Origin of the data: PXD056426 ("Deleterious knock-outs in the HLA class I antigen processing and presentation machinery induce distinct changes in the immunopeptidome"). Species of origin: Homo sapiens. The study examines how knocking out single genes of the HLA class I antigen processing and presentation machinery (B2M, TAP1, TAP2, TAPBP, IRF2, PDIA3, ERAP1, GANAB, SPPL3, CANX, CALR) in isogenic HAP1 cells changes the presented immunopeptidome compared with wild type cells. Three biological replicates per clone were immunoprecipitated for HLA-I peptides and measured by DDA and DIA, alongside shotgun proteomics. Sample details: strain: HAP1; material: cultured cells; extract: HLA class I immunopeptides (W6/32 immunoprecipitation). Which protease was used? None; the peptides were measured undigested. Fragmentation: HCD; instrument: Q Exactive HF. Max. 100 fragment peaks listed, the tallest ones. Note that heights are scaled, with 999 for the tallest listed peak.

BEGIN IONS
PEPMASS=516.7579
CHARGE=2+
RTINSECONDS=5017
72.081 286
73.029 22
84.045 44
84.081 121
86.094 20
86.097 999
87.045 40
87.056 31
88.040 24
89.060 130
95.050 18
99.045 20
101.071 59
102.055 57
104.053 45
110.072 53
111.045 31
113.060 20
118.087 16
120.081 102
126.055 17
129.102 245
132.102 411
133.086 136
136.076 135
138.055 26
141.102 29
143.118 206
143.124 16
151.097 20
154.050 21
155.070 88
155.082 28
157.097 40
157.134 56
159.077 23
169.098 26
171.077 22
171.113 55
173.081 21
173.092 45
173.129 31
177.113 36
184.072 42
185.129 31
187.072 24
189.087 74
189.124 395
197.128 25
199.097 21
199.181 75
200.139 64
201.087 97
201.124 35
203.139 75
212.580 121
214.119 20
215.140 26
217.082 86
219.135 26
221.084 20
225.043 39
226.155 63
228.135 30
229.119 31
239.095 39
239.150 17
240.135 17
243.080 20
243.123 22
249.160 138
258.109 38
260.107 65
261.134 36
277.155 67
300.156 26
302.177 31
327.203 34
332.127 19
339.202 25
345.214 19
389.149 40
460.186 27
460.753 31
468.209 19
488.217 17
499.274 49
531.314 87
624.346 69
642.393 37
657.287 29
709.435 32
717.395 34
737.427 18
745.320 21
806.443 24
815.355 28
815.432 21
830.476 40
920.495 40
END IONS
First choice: AEMQEVGVGL
Estimated probability: 0.99
Modifications: none; Error: +5.3 ppm; Bond coverage: 7 of 9; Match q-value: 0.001; Order not shown by the fragments: A1-E2, E5-V6
Peak annotations:
72.08 → imm(V)
84.05 → imm(E-H2O)
86.10 → imm(L/I)
101.07 → imm(Q)
102.06 → imm(E)
104.05 → imm(M)
132.10 → y1
171.11 → y2-H2O
173.09 → a2
189.12 → y2
201.09 → b2
214.12 → GVG internal
327.20 → y4-H2O
332.13 → b3
345.21 → y4
389.15 → EMQ internal
460.19 → b4
488.22 → MQEV internal
745.32 → b7